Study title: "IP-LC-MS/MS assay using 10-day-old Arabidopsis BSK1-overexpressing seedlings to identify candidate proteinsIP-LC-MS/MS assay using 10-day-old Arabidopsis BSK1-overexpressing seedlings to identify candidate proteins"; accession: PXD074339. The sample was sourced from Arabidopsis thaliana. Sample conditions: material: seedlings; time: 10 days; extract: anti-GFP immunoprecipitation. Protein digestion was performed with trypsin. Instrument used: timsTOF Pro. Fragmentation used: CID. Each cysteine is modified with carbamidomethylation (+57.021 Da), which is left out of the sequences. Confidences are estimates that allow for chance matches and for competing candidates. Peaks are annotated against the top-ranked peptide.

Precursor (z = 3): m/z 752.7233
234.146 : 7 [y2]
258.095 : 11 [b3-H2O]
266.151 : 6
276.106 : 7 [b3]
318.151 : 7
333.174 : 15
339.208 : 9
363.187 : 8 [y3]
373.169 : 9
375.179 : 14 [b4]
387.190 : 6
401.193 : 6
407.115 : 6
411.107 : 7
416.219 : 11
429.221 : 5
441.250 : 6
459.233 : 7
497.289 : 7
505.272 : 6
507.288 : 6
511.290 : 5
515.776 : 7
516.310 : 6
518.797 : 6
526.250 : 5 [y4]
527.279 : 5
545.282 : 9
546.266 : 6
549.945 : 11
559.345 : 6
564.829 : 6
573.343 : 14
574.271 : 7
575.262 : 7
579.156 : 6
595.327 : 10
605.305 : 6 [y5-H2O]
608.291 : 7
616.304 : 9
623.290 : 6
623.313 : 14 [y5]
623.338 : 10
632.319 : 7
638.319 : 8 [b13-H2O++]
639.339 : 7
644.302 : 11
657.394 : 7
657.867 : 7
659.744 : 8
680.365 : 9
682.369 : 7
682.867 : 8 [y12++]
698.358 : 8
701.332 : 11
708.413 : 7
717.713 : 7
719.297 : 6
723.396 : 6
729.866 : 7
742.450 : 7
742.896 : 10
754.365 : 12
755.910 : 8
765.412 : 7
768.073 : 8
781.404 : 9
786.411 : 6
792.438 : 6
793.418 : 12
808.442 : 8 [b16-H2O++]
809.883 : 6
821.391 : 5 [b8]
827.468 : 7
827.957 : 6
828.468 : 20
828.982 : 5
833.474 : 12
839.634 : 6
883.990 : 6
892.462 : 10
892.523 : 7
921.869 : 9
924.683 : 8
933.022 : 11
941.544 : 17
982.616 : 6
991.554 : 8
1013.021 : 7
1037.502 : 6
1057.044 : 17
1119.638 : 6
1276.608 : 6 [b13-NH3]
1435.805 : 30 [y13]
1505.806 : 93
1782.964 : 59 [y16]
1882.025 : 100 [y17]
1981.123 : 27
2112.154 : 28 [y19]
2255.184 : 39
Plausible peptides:
* GSMVVEAFAGKDTLKVPYESK (prob. 90%)
Formula: C101H162N24O32S
Calculated monoisotopic mass: 2255.1508 Da
Precursor error: -1.2 ppm
Share of listed intensity explained: 29%
Order taken from the database: G1-S2, E6-F8, G10-V16, S20-K21